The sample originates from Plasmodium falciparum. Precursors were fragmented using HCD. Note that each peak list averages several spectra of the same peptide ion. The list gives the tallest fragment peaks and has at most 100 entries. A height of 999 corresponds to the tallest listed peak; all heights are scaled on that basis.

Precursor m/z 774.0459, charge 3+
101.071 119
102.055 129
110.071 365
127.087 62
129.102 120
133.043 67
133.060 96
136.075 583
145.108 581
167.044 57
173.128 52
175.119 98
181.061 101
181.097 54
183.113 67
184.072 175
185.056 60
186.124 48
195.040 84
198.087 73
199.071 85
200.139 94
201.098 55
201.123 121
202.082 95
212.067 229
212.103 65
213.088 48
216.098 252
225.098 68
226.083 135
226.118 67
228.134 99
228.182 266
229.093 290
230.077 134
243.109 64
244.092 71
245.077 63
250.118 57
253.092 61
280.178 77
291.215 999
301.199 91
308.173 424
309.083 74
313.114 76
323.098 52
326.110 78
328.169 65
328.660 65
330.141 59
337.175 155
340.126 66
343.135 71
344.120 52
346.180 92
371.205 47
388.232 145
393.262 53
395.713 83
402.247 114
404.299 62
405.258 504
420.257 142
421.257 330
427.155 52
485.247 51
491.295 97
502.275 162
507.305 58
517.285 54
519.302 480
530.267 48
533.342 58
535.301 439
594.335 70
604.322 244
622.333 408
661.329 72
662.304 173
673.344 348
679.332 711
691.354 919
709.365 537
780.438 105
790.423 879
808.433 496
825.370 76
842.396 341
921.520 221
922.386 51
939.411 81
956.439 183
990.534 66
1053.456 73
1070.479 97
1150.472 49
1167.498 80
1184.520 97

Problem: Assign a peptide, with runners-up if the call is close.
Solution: [+144.1021]-YINSSVLSQNNNYC[+57.0215]NNK[+144.1021]
Match confidence: firm, 99%
Next best: none

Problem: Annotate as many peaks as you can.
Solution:
* 291.22 = y1
* 405.26 = y2
* 519.30 = y3
* 679.33 = y4
* 842.40 = y5
* 956.44 = y6
* 1070.48 = y7
* 1184.52 = y8
* 308.17 = b1
* 421.26 = b2
* 535.30 = b3
* 622.33 = b4
* 709.37 = b5
* 808.43 = b6
* 921.52 = b7
* 388.23 = y2-NH3
* 502.28 = y3-NH3
* 661.33 = y4-H2O
* 662.30 = y4-NH3
* 825.37 = y5-NH3
* 939.41 = y6-NH3
* 1053.46 = y7-NH3
* 1167.50 = y8-NH3
* 517.29 = b3-H2O
* 604.32 = b4-H2O
* 691.35 = b5-H2O
* 790.42 = b6-H2O
* 990.53 = b8-H2O
* 280.18 = a1
* 393.26 = a2
* 507.31 = a3
* 594.34 = a4
* 780.44 = a6
* 173.13 = int LS-CO
* 183.11 = int LS-H2O
* 184.07 = int NS-H2O
* 198.09 = int SQ-H2O
* 200.14 = int IN-CO
* 201.10 = int NN-CO
* 201.12 = int LS
* 202.08 = int NS
* 216.10 = int SQ
* 228.13 = int IN
* 229.09 = int NN
* 243.11 = int QN
* 330.14 = int SQN
* 343.14 = int NNN
* 101.07 = imm. Q
* 133.04 = imm. C(cam)
* 136.08 = imm. Y
* 145.11 = tag ion

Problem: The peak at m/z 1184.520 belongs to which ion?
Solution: m/z 1184.520 is identified as y8, representing the last 8 residues (NNNYCNNK), charge 1+.